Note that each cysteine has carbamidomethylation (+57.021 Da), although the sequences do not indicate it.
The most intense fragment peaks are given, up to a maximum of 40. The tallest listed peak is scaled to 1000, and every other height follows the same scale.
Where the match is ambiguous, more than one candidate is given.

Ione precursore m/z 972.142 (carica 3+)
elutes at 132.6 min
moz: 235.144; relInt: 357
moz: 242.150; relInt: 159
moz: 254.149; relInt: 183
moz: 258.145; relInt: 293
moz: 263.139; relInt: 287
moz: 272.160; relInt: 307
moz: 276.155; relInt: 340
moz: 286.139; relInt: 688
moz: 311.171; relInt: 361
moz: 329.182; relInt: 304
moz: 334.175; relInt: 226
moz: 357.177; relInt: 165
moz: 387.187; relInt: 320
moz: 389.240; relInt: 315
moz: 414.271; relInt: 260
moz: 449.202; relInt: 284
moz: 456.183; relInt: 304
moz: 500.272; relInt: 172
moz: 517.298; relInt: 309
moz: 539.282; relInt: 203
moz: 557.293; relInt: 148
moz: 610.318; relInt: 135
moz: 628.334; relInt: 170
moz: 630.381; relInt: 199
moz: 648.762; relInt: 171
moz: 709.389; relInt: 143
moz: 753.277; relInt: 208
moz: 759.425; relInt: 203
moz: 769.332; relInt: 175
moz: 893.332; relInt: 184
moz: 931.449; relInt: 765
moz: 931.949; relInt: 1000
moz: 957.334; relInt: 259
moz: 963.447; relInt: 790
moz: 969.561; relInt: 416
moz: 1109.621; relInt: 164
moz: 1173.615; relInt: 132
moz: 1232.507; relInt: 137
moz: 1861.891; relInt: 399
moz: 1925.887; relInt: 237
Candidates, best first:
  GLTGLDAVYVPGWDCHGM[Oxidation]PIEIQIEK (confidence 90%)
Chemical formula: C130H200N32O40S2
Intensity explained: 87%
Bonds covered: 12 of 25
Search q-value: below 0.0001
Order not shown by the fragments: G1-T3, L5-D6, V8-V10, P11-H16, G17-M18, P19-I20, E25-K26
Assignments:
ion	m/z
internal VY-CO	235.144
internal IQ	242.150
b3-H2O	254.149
y2-H2O	258.145
internal VY	263.139
b3	272.160
y2	276.155
internal GLD	286.139
b4-H2O	311.171
b4	329.182
internal AVY	334.175
internal GLDA	357.177
internal TGLD	387.187
y3	389.240
internal DAVY	449.202
y4-NH3	500.272
y4	517.298
b6-H2O	539.282
b6	557.293
b7-H2O	610.318
b7	628.334
y5	630.381
b8-H2O	709.389
internal PGWDCH	753.277
y6	759.425
y16-CH4SO++	931.449
y16-CH4SO++ 13C	931.949
y16++	963.447
y8	969.561
y10-CH4SO	1109.621
y10	1173.615
y16-CH4SO	1861.891
y16	1925.887

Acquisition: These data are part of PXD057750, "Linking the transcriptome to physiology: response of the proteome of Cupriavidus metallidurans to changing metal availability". Sampled organism(s): Cupriavidus metallidurans CH34. Sample details: medium: Tris-buffered mineral salt medium with sodium gluconate. The digestion used trypsin. Run on Orbitrap Exploris 480, fragmented with HCD.